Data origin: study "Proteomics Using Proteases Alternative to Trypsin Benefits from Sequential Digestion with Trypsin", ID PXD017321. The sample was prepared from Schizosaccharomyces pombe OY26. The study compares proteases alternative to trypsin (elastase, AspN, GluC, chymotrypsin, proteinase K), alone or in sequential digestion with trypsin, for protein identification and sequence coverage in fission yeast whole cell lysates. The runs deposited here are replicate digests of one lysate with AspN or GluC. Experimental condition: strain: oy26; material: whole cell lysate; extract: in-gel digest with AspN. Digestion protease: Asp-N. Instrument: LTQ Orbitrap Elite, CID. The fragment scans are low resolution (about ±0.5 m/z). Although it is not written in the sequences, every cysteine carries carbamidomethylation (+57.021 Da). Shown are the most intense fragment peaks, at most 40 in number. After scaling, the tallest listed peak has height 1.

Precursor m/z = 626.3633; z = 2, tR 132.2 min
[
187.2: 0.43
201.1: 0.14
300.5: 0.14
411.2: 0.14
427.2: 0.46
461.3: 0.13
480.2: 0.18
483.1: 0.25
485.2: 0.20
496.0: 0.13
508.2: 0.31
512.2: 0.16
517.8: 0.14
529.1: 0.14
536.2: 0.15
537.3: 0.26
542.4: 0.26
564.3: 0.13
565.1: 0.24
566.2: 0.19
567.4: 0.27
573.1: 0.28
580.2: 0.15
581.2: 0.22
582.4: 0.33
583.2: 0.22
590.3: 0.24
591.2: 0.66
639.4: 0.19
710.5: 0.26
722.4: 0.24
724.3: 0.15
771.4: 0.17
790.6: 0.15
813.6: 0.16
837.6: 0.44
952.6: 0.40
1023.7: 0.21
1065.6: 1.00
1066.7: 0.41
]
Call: DIPLSIAEILPA
ID confidence: 0.99
Elemental formula: C58H98N12O18
Monoisotopic mass: 1250.7122 Da
Mass error: -0.1 ppm
Intensity explained: 35%
Order not fixed by the main ion series: D1-I2, P3-L4, S5-I6, E8-I9, P11-A12
Fragment assignments: 187.2 [y2+]; 542.4 [y5+]; 813.6 [y8+]; 1023.7 [y10+]; 639.4 [b6+]; 710.5 [b7+]; 952.6 [b9+]; 1065.6 [b10+]; 201.1 [a2+]; 411.2 [a4+]; 1066.7 [b10+ isotope]